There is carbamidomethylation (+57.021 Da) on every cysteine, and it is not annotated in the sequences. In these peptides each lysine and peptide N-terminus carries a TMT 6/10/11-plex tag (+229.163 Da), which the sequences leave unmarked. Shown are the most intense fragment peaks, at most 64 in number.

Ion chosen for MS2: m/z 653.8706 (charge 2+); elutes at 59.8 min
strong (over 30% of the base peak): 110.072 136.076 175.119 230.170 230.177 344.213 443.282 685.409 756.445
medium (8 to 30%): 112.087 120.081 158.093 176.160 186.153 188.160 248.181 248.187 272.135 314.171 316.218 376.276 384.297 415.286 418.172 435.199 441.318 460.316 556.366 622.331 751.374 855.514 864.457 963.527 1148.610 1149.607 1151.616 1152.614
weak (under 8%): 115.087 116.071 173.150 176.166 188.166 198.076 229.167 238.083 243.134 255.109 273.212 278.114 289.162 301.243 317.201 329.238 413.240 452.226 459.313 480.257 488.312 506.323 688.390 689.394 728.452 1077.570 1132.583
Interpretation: NVIEAVYNR
Assignment confidence: firm
Modifications: only the fixed ones; Chemical formula: C55[13C]4H96N15[15N]O17; Matched intensity: 60%; Protein's organism: Homo sapiens; Residues the ladder does not order: none
Marked peaks: R-NH3 immonium 112.087, Y immonium 136.076, y1-NH3+ 158.093, y1+ 175.119, whole tag 230.170, int IE 243.134, y2-NH3+ 272.135, int YN 278.114, y2+ 289.162, int IEA 314.171, a1+ 316.218, b1+ 344.213, int VIEA 413.240, a2+ 415.286, y3-NH3+ 435.199, b2+ 443.282, y3+ 452.226, b3+ 556.366, y5+ 622.331, b4+ 685.409, a5+ 728.452, y6+ 751.374, b5+ 756.445, b6+ 855.514, y7+ 864.457, y8+ 963.527

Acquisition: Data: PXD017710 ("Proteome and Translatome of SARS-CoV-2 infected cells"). The sample analysed here came from Homo sapiens. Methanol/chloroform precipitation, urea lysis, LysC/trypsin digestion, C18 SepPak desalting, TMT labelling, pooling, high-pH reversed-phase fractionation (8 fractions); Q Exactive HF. Experimental condition: run type: fraction series; material: cells; fraction: 4. enzyme=trypsin. Note that the data were acquired on Q Exactive HF with HCD fragmentation.